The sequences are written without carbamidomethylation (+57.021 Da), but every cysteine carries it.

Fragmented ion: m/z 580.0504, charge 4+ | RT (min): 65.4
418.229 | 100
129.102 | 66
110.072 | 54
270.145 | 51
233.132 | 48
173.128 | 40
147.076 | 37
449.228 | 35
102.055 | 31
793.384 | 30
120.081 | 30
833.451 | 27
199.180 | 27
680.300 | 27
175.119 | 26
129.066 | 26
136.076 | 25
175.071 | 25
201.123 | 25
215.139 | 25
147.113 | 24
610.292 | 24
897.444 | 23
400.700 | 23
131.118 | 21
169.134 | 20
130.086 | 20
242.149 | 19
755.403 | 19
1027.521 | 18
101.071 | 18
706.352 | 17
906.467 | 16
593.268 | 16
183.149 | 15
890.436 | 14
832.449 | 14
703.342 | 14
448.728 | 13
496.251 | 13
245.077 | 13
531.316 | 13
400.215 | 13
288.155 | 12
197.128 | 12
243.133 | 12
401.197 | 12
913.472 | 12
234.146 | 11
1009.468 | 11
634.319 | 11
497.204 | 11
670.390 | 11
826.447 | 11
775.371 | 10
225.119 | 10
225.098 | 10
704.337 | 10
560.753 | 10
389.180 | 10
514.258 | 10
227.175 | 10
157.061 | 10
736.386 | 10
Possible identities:
1. SSLLASRYDSPINSASHIPSSK: high
Mods: none; Elemental formula: C99H161N29O35; Error: +0.6 ppm; Explained intensity: 42%; Measured neutral mass: 2316.172 Da; Residues the ladder does not order: L4-I12, S16-H17, P19-S20
Peak annotations:
418.229: y(4)
129.102: y(1)-H2O
110.072: immonium H
270.145: b(3)-H2O
147.076: a(2)
793.384: y(15)-NH3^2
136.076: immonium Y
175.071: b(2)
147.113: y(1)
130.086: y(1)-NH3
755.403: y(7)
1027.521: y(10)
448.728: y(9)-NH3^2
531.316: y(5)
400.215: y(4)-H2O
288.155: b(3)
401.197: y(4)-NH3
913.472: y(9)
234.146: y(2)
826.447: y(8)
514.258: y(10)^2
157.061: b(2)-H2O

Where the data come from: The sample was prepared from Homo sapiens. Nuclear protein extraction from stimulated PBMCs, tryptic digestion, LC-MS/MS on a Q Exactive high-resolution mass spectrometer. Sample details: material: peripheral blood mononuclear cells; treatment: inflammatory stimulation; extract: nuclear proteins; method: Q Exactive LC-MS/MS. Digest: trypsin. Fragmentation was carried out by HCD.